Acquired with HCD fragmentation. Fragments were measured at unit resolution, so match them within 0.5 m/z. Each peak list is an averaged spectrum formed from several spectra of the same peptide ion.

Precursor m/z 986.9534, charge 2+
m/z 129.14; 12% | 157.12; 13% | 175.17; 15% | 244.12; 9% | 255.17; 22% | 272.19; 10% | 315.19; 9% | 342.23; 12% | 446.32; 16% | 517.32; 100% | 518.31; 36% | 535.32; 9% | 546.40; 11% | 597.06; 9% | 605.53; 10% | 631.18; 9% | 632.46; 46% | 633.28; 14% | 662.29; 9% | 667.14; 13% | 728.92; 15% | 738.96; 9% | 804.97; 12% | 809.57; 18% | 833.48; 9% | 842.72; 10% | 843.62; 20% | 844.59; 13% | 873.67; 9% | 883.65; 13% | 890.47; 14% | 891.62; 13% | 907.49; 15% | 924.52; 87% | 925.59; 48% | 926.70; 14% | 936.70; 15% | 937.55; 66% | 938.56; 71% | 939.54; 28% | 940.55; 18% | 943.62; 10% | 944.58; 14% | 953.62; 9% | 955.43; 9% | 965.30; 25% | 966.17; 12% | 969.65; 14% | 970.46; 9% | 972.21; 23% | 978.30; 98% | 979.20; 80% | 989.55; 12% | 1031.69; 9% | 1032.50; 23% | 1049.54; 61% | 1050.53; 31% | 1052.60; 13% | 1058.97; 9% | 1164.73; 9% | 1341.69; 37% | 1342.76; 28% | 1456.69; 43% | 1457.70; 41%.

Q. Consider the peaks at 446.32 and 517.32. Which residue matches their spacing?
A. Subtraction gives 71.00, which matches the residue mass of alanine (A) (71.04).

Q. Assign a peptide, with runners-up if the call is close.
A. RATYAFVDQSSDDASSPR [0.99]

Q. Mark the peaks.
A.
* 517.32 = y5
* 978.30 = precursor-H2O(2+)
* 924.52 = b8
* 1049.54 = y10
* 925.59 = b8+i
* 632.46 = y6 or y12(2+)
* 1456.69 = b13
* 1457.70 = b13+i
* 1341.69 = b12
* 518.31 = y5+i
* 1050.53 = y10+i
* 1342.76 = b12+i
* 1032.50 = y10-NH3
* 255.17 = y2-NH3
* 809.57 = b7
* 446.32 = y4
* 175.17 = y1
* 907.49 = b8-NH3
* 728.92 = b13(2+)
* 1052.60 = b9
* 157.12 = y1-H2O
* 342.23 = y3-NH3
* 129.14 = a1
* 546.40 = b5-NH3
* 272.19 = y2
* 535.32 = a5
* 873.67 = y16(2+)